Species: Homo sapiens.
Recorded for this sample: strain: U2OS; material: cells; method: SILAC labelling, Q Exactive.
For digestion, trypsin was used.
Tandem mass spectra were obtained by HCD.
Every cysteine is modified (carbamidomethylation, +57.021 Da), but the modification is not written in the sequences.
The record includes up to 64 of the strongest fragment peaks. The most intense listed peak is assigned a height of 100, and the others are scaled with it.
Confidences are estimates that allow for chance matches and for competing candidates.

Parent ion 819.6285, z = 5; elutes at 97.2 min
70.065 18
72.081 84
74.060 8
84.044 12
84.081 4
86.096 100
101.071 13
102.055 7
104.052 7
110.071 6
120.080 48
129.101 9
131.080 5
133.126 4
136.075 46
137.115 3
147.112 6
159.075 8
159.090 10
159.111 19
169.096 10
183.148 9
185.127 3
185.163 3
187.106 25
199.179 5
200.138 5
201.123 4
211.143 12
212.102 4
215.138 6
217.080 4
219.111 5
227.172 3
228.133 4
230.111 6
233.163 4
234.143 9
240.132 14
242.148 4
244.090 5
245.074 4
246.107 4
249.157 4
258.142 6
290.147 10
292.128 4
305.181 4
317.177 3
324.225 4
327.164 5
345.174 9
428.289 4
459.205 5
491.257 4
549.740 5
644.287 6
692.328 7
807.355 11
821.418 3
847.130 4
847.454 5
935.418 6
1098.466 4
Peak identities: 147.112 y1+, 74.060 y1++, 234.143 y2+, 305.181 y3+, 491.257 y4+, 692.328 y6+, 807.355 y7+, 935.418 y8+, 1098.466 y9+, 549.740 y9++, 187.106 b2+, 258.142 b3+, 345.174 b4+, 129.101 y1-H2O+, 459.205 y8-H2O++, 169.096 b2-H2O+, 240.132 b3-H2O+, 327.164 b4-H2O+, 159.111 a2+, 317.177 a4+, 131.080 SA-CO internal, 159.075 SA internal, 183.148 PL-CO internal, 199.179 LL-CO internal, 201.123 VT internal, 211.143 PL internal, 215.138 TL internal, 227.172 LL internal, 244.090 QD internal, 246.107 SAS internal, 292.128 YQ internal, 324.225 PLL internal, 70.065 imm P, 72.081 imm V, 84.044 imm E-H2O, 84.081 imm K-NH3, 86.096 imm L/I, 101.071 imm Q, 102.055 imm E, 104.052 imm M, 110.071 imm H, 120.080 imm F, 136.075 imm Y, 159.090 imm W
Match: VSASPLLYTLIEKTMQNVKHPVTGQFLYQDSNWASK
Reliability: 90%
Elemental formula: C186H289N47O55S; Calculated monoisotopic mass: 4093.0983 Da; Precursor mass error: +1.9 ppm; Intensity explained: 87%; Bonds covered: 11 of 35; Protein match: Transferrin receptor protein 1 (TFRC, P02786); Location: 496-531; Taxon: Homo sapiens